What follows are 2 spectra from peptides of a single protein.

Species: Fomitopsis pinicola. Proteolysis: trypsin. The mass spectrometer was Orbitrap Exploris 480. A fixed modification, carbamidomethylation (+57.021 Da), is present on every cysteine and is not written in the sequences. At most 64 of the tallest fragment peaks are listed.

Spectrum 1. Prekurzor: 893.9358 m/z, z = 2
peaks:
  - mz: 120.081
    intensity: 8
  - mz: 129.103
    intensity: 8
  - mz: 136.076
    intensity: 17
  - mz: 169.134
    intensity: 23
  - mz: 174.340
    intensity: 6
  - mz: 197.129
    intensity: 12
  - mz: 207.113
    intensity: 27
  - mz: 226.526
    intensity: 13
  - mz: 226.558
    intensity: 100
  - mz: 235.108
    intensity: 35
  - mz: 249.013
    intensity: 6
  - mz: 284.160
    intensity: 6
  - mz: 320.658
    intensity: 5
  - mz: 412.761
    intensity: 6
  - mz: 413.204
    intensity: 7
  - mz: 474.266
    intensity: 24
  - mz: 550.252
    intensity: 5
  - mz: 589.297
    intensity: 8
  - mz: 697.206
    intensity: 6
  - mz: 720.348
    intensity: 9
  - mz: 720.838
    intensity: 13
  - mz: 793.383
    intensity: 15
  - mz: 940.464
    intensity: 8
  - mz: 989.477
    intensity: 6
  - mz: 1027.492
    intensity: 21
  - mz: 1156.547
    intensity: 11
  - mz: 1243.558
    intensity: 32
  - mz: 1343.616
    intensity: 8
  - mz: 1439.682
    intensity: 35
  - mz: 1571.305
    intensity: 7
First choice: AYLPVSESFGFN[+0.9840]GELR (prob. 99%)
Explained peaks:
y(4)	474.266
y(5)	589.297
y(7)	793.383
y(8)	940.464
y(9)	1027.492
y(10)	1156.547
y(11)	1243.558
y(13)	1439.682
y(13)++	720.348
b(2)	235.108
a(2)	207.113
PV-CO internal	169.134
PV internal	197.129
PVS internal	284.160
PVSE internal	413.204
immonium F	120.081
immonium Y	136.076

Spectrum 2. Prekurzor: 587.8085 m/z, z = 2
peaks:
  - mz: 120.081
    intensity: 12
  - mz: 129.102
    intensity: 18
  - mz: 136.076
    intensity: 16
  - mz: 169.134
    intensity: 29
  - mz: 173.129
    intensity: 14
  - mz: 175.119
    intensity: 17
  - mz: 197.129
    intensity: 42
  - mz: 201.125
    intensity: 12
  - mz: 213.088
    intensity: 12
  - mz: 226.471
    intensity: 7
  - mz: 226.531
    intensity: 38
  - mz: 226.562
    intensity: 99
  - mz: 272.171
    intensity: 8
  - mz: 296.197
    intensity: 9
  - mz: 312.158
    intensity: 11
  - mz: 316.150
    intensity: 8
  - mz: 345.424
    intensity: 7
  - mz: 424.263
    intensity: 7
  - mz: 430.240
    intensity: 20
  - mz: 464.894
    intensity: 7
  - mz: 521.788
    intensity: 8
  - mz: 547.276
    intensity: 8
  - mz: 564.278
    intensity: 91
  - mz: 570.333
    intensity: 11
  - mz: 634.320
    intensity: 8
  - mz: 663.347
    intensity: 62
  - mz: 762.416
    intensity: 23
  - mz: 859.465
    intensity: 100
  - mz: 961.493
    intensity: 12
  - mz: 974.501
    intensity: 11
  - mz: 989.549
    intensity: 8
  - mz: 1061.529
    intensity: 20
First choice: ISDPVVPYRE (prob. 99%)
Explained peaks:
y(4)	564.278
y(5)	663.347
y(6)	762.416
y(7)	859.465
y(7)++	430.240
y(8)	974.501
y(9)	1061.529
b(2)	201.125
b(3)	316.150
a(2)	173.129
PV-CO internal	169.134
PV internal	197.129
DP internal	213.088
PVV internal	296.197
DPV internal	312.158
immonium Y	136.076

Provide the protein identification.
Elongation factor 2 (FOMPIDRAFT_1023239, S8E972, Fomitopsis schrenkii).

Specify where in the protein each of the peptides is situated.
ISDPVVPYRE (556-565), AYLPVSESFGFNGELR (770-785).

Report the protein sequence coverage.
Residue count: 26 covered of 842 total (3%).